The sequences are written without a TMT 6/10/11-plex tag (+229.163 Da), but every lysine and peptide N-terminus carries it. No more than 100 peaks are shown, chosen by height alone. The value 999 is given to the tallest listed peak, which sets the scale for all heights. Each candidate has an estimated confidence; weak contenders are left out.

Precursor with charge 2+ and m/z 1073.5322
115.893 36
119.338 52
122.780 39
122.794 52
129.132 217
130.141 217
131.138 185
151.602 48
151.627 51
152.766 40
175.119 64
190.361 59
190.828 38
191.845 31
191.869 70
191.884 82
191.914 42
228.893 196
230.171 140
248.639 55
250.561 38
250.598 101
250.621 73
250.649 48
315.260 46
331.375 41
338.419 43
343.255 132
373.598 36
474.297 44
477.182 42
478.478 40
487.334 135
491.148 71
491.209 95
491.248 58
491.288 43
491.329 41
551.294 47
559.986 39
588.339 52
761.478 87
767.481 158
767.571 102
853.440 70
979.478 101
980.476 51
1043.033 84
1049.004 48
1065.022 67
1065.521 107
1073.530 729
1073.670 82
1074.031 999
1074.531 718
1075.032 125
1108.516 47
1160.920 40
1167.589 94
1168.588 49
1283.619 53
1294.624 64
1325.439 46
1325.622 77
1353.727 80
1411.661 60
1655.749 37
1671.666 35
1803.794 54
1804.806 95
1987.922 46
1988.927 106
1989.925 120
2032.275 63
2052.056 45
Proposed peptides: {"LMNFEDESVMGITQFR": 0.99}
PTMs: only the fixed ones; Elemental formula: C91[13C]4H149N22[15N]O29S2; Calculated monoisotopic mass: 2145.0438 Da; Precursor mass error: +2.8 ppm; Explained intensity: 59%; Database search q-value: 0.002
Peaks accounted for:
- 175.119: y1+
- 551.294: y4+
- 1167.589: y10+
- 1411.661: y12+
- 1803.794: y15+
- 343.255: b1+
- 474.297: b2+
- 588.339: b3+
- 979.478: b6+
- 1108.516: b7+
- 1294.624: b9+
- 1655.749: y14-NH3+
- 315.260: a1+
- 1065.022: precursor-NH3++
- 1073.530: precursor++
- 230.171: intact tag
- 129.132: reporter
- 130.141: reporter
- 131.138: reporter
- 980.476: b6+ M+1
- 1065.521: precursor-NH3++ M+1
- 1074.031: precursor++ M+1
- 1074.531: precursor++ M+2
- 1075.032: precursor++ M+3
- 1168.588: y10+ M+1
- 1804.806: y15+ M+1

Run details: The sample originates from Lacticaseibacillus rhamnosus. The study compares the proteomes of naturally secreted extracellular vesicles (EVs) and artificially generated cell-derived vesicles (CDVs) from a water kefir isolate of Lactobacillus rhamnosus. The vesicle types were also compared in antioxidant and anti-inflammatory cell assays. Six samples were TMT 6-plex labelled and pooled into one LC-MS/MS run. The sample: strain: BS-Pro-8 (KCTC 15876BP); material: bacterial vesicles (extracellular vesicles and cell-derived vesicles, pooled); method: TMT 6-plex, nano-LC C18, Orbitrap Exploris 480; tmt channels: extracellular vesicles and cell-derived vesicles. Digested with trypsin. Note that fragmentation was by HCD.